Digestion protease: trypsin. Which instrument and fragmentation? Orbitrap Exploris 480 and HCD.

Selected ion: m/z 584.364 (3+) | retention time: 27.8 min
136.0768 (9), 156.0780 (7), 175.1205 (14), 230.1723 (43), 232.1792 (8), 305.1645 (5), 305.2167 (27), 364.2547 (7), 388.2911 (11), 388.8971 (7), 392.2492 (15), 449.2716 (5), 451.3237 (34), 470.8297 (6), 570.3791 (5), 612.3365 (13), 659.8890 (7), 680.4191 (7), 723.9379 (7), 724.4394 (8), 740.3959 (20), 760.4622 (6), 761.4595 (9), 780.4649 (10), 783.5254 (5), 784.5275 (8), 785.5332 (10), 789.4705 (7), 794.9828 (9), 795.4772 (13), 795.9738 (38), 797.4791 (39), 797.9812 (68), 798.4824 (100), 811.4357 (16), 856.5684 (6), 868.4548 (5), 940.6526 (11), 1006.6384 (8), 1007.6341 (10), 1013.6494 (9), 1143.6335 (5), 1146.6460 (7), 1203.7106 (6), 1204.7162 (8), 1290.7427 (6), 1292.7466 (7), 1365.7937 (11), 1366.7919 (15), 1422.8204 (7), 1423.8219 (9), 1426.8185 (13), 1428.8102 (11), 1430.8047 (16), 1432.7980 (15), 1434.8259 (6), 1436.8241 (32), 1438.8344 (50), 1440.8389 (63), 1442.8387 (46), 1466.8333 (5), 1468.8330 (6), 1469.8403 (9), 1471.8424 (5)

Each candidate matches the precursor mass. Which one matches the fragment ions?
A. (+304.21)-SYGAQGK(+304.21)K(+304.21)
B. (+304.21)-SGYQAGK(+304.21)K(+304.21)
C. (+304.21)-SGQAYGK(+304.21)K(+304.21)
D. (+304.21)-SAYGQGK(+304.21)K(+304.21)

Choose B, (+304.21)-SGYQAGK(+304.21)K(+304.21).

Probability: 99%
Matched peaks:
- 136.08: Imm-Y
- 305.22: intact tag
- 364.25: a1
- 392.25: b1
- 449.27: b2
- 451.32: y1
- 470.83: y3++
- 570.38: y5++
- 612.34: b3
- 680.42: y7++
- 740.40: b4
- 811.44: b5
- 868.45: b6
- 940.65: y3